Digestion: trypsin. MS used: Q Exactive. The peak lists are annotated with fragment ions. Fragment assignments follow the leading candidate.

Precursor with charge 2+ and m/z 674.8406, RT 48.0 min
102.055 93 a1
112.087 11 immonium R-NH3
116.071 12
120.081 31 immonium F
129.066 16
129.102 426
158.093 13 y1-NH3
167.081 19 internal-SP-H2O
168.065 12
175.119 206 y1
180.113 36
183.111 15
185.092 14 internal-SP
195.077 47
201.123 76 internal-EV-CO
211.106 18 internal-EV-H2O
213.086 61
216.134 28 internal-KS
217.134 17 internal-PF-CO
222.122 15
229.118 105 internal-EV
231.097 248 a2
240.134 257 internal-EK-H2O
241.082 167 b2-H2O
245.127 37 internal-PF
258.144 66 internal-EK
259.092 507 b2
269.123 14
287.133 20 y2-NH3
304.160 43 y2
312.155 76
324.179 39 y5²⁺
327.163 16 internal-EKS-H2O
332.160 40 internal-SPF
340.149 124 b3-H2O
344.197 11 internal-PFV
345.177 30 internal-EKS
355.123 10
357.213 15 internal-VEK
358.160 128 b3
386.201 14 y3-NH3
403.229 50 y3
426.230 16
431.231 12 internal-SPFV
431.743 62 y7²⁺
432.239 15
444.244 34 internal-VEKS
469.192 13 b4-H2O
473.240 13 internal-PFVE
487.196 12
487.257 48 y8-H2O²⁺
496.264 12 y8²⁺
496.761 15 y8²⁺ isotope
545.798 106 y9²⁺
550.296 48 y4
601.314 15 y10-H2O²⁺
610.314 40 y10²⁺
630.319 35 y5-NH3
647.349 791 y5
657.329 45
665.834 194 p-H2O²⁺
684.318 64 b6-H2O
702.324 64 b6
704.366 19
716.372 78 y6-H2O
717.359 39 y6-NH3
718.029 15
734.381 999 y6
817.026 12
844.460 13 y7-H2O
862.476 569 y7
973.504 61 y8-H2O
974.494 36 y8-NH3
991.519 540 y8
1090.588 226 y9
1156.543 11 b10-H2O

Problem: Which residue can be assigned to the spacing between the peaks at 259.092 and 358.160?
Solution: They sit 99.068 apart, and that matches valine (V) (residue mass 99.068).

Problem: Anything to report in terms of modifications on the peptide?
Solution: The answer is no.

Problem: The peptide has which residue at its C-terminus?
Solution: Arginine, R.

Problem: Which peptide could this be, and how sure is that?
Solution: EEVEKSPFVER
How sure: 0.99

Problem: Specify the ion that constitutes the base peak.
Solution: Ion y6 is the peak at m/z 734.381: the last 6 residues (SPFVER), charge 1+.

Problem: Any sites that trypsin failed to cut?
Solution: The count is 1, after K5.

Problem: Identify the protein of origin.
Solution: HSP90B (MEDL_30224, A0A8S3SEB5), residues 210 to 220.

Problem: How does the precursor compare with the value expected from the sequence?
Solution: The theoretical m/z is 674.8408, which gives an error of -0.3 ppm.